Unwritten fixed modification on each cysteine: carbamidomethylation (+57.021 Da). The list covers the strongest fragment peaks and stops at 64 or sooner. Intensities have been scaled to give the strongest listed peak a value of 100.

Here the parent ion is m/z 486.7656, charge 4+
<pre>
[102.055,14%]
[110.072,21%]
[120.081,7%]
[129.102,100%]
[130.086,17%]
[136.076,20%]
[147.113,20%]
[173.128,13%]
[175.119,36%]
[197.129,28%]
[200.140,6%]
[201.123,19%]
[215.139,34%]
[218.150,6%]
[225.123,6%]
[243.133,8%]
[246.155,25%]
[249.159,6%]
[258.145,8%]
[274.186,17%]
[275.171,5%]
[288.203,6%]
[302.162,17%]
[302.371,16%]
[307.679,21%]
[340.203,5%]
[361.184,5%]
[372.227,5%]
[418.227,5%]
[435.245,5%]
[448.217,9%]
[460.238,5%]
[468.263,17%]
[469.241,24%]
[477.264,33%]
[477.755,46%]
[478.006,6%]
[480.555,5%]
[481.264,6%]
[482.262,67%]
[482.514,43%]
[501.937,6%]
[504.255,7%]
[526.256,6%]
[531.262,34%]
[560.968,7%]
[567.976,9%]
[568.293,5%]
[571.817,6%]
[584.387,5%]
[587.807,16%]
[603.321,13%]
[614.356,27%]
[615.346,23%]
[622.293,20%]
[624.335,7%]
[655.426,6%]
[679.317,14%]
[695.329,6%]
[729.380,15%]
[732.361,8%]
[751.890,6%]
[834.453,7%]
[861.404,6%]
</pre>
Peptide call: ELAKAEKLSLEEGGKDAR (prob. 99%)
Modified residues: none; Chemical formula: C82H142N24O30; Calculated mass: 1943.0324 Da; Bond coverage: 10 of 17; Protein: Protein Aster-A (GRAMD1A, Q96CP6); Position in protein: 529-546; Order taken from the database: E1-L2, A3-K4, A5-K7, S9-L10, G13-K15
Matched peaks:
mz,ion
175.119,y1
246.155,y2
361.184,y3
603.321,y6
302.162,y6++
732.361,y7
861.404,y8
531.262,y10++
587.807,y11++
751.890,y14++
567.976,y16+++
243.133,b2
225.123,b2-H2O
624.335,b6-H2O
477.264,b9-NH3++
102.055,a1
215.139,a2
482.262,precursor-H2O++++
482.514,precursor-NH3++++

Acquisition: Source species: Homo sapiens. Sample conditions: material: cultured breast cancer cells. The protease here was trypsin. Peptide fragmentation: HCD.